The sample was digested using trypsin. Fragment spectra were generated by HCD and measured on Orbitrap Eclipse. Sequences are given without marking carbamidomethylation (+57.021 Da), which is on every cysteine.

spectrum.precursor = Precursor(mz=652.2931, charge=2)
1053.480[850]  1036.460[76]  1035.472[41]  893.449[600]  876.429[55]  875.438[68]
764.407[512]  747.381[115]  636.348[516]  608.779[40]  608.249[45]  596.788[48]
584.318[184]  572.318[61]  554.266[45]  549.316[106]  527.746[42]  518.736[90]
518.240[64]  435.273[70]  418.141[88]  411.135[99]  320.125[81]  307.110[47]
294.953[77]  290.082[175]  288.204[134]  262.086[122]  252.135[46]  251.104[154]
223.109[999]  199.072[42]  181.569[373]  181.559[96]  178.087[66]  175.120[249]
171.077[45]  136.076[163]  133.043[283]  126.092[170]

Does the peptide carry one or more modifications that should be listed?
No, there is none to report.

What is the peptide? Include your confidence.
SYCEQSNFIR
Conf.: very strong

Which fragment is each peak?
imm(C(cam)) = 133.043, imm(Y) = 136.076, y1+ = 175.120, a2+ = 223.109, b2+ = 251.104, internal-CE-CO = 262.086, y2+ = 288.204, internal-CE = 290.082, b3+ = 411.135, internal-CEQ = 418.141, y3+ = 435.273, y8-H2O++ = 518.240, y8-NH3++ = 518.736, y4+ = 549.316, y9++ = 608.779, y5+ = 636.348, y6-NH3+ = 747.381, y6+ = 764.407, y7-H2O+ = 875.438, y7-NH3+ = 876.429, y7+ = 893.449, y8-H2O+ = 1035.472, y8-NH3+ = 1036.460, y8+ = 1053.480